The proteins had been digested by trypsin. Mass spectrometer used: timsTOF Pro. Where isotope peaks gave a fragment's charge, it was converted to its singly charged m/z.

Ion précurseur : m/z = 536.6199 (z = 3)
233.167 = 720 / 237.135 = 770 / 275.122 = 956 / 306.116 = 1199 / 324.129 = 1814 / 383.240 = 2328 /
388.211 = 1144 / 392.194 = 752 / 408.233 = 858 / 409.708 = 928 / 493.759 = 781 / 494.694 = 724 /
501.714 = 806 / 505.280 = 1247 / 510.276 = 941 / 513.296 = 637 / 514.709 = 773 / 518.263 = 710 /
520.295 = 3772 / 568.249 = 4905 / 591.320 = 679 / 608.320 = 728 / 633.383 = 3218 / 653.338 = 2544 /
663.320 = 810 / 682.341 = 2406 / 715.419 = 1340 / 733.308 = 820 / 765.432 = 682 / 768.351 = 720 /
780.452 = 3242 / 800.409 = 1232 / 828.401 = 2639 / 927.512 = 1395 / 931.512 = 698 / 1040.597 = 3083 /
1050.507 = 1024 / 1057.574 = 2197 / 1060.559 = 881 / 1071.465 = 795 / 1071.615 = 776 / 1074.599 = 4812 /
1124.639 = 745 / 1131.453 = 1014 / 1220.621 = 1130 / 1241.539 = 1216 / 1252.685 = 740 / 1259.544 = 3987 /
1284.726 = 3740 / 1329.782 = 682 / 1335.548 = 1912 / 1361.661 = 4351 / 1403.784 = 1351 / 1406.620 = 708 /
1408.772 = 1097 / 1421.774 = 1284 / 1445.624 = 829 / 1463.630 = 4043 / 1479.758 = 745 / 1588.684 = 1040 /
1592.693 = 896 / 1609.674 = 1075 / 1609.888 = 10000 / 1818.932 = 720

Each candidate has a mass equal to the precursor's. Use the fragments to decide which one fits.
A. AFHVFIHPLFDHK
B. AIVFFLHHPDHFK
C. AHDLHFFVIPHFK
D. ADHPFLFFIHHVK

D: ADHPFLFFIHHVK.

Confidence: 99%
Fragment ions: 306.12: b(3)-H2O, 324.13: b(3), 383.24: y(3), 388.21: internal-IHH, 505.28: internal-PFLF, 520.30: y(4), 568.25: b(5), 633.38: y(5), 663.32: b(6)-H2O, 765.43: internal-PFLFFI, 780.45: y(6), 800.41: a(7), 828.40: b(7), 927.51: y(7), 1040.60: y(8), 1284.73: y(10), 1421.77: y(11)